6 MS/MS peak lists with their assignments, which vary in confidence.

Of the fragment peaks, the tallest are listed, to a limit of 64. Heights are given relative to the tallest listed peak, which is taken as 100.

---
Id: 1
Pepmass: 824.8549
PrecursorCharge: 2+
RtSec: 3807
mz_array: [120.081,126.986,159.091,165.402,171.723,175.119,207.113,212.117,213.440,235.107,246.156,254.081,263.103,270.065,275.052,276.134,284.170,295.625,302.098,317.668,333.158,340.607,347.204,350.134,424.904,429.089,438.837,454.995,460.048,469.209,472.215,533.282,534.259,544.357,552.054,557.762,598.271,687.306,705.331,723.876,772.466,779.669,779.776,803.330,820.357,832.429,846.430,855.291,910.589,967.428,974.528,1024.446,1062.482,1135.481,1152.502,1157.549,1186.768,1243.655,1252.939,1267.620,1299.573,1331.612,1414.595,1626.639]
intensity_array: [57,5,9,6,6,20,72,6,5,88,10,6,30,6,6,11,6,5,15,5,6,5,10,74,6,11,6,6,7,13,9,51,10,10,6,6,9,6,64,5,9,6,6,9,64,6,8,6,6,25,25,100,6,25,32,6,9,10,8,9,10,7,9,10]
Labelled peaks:
120.081 imm(F)
159.091 imm(W)
175.119 y1
207.113 a2
235.107 b2
246.156 y2
263.103 int. FD
276.134 int. FQ
333.158 int. FQG
347.204 y3
350.134 b3
533.282 y4
705.331 y6
803.330 y7-NH3
820.357 y7
967.428 y8
1024.446 y9
1135.481 y10-NH3
1152.502 y10
1299.573 y11
1414.595 y12
Proposed sequence: SFDFQGFN(deam)GDWTAR
Est. probability: 99%
Precursor mass error: -0.1 ppm
Measured neutral mass: 1647.695 Da

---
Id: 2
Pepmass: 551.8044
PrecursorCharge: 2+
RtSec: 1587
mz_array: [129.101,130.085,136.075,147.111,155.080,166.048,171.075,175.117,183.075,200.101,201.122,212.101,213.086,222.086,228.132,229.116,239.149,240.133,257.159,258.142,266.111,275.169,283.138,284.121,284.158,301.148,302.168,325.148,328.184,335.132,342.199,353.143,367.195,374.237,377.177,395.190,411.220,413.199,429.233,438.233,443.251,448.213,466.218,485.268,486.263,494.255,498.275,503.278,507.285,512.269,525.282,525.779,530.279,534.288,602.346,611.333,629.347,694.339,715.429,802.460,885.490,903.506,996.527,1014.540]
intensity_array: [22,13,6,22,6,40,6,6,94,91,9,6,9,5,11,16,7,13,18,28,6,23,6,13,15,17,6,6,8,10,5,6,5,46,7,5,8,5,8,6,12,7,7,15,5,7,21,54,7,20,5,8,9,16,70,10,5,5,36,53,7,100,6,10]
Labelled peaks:
129.101 y1-H2O
130.085 y1-NH3
147.111 y1
183.075 b2-NH3
200.101 b2
201.122 int. SL
228.132 int. VQ
229.116 int. VE
257.159 y2-H2O
258.142 y2-NH3
275.169 y2
283.138 b3-H2O
284.121 b3-NH3
284.158 int. TSL-H2O
301.148 b3
302.168 int. TSL
328.184 int. VEV
342.199 int. LVE
374.237 y3
429.233 int. SLVE
443.251 y8-H2O^2
485.268 y4-H2O
503.278 y4
507.285 y9-H2O^2
602.346 y5
715.429 y6
802.460 y7
885.490 y8-H2O
903.506 y8
1014.540 y9-NH3
Proposed sequence: AQTSLVEVQK
Est. probability: 99%
Precursor mass error: -7.9 ppm
Measured neutral mass: 1101.594 Da

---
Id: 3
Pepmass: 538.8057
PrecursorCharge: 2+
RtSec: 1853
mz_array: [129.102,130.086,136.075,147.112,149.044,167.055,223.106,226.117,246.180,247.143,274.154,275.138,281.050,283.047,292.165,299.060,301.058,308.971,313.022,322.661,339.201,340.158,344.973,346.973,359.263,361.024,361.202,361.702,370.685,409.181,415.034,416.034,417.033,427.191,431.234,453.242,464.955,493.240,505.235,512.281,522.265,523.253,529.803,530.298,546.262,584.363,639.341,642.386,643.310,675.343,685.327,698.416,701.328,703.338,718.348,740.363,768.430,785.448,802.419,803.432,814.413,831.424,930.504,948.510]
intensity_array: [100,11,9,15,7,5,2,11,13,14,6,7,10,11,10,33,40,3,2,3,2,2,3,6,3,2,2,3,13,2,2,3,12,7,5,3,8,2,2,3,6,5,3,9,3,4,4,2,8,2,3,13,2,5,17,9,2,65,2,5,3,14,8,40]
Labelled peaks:
129.102 y1-H2O
130.086 y1-NH3
136.075 imm(Y)
147.112 y1
246.180 y2
274.154 b2-H2O
275.138 b2-NH3
292.165 b2
339.201 int. PQI
340.158 int. GGPQ
359.263 y3
493.240 b5
529.803 precursor-H2O^2
530.298 precursor-NH3^2
698.416 y7
701.328 b7-NH3
718.348 b7
768.430 y8-NH3
785.448 y8
803.432 a8
814.413 b8-NH3
831.424 b8
930.504 b9
948.510 y9
Proposed sequence: KYSGGPQIVK
Est. probability: 99%
Precursor mass error: -5.3 ppm
Measured neutral mass: 1075.597 Da

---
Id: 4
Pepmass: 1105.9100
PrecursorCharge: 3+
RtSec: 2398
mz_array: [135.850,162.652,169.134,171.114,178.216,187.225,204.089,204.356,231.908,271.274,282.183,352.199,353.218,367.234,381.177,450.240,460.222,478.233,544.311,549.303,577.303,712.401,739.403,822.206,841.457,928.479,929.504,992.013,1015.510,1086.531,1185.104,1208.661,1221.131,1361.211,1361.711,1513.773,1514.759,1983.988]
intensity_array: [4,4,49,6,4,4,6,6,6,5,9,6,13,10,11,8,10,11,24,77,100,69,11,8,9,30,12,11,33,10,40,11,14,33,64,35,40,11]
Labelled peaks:
282.183 int. PAL
353.218 int. PALA
381.177 b4-NH3
478.233 b5-NH3
544.311 y6
577.303 b6-NH3
712.401 y8
841.457 y9
928.479 y10
929.504 b10-NH3
992.013 y22^2
1015.510 y11
1185.104 y26^2
1361.211 y30^2
1361.711 y30^2 13C
1513.773 y17
Proposed sequence: QAPTPVPALAPTSTPASITPASATASSEPAPASAAK isolated at M+1
Est. probability: 60%
Runners-up: Q(deam)APTPVPALAPTSTPASITPASATASSEPAPASAAK (30%)
Measured neutral mass: 3314.708 Da (M+1 peak)

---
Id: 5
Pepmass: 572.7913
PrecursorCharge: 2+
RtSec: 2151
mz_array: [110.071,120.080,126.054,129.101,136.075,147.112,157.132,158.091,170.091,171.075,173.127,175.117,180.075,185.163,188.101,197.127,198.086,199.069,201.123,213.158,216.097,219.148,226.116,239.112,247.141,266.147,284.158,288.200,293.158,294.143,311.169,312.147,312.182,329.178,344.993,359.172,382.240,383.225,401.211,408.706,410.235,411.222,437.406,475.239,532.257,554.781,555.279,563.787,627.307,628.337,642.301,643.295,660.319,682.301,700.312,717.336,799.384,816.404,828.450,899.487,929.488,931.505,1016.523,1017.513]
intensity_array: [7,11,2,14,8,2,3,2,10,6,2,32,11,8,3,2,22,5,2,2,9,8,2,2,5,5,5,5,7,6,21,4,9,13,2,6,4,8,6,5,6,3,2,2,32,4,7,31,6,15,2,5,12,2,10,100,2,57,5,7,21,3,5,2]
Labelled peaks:
110.071 imm(H)
136.075 imm(Y)
158.091 y1-NH3
173.127 int. SI-CO
175.117 y1
185.163 int. IV-CO
188.101 a2
198.086 b2-H2O
199.069 b2-NH3
201.123 int. SI
213.158 int. IV
216.097 b2
311.169 b3-H2O
329.178 b3
359.172 y6^2
408.706 y7^2
410.235 b4-H2O
411.222 b4-NH3
475.239 y3
532.257 y4
563.787 precursor-H2O^2
643.295 y5-NH3
660.319 y5
700.312 y6-NH3
717.336 y6
799.384 y7-NH3
816.404 y7
929.488 y8
1016.523 y9
Proposed sequence: QSIVGQGYHR
Est. probability: 99%
Precursor mass error: -9.1 ppm
Measured neutral mass: 1143.568 Da

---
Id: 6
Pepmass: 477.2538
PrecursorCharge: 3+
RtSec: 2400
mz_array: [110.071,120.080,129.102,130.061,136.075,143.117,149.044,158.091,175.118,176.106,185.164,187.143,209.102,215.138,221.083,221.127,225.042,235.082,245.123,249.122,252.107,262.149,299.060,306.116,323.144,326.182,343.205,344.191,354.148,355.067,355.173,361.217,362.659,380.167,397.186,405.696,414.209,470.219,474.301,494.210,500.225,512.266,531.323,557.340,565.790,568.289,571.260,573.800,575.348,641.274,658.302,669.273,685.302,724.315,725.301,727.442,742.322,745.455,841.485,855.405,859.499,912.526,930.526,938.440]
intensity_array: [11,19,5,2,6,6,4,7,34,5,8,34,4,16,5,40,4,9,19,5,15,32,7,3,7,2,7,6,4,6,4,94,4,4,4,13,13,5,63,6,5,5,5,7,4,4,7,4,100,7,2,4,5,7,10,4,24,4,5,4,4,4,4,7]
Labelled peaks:
110.071 imm(H)
120.080 imm(F)
158.091 y1-NH3
175.118 y1
187.143 int. LT-CO
209.102 int. HA
215.138 int. LT
221.127 a2
245.123 y2-NH3
249.122 b2
252.107 int. NH
262.149 y2
323.144 int. NHA
343.205 y3-H2O
344.191 y3-NH3
361.217 y3
362.659 b7-H2O^2
380.167 int. HANG
470.219 b9-NH3^2
474.301 y4
500.225 b4
557.340 y5-H2O
571.260 b5
575.348 y5
685.302 b6
724.315 b7-H2O
725.301 b7-NH3
727.442 y7-H2O
742.322 b7
745.455 y7
841.485 y8-H2O
855.405 b8
859.499 y8
912.526 y9-H2O
930.526 y9
938.440 b9-H2O
Proposed sequence: TFNHANGLTLVSR
Est. probability: 99%
Precursor mass error: -5.4 ppm
Measured neutral mass: 1428.740 Da

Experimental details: This sample is of Homo sapiens origin. Fragmentation: HCD.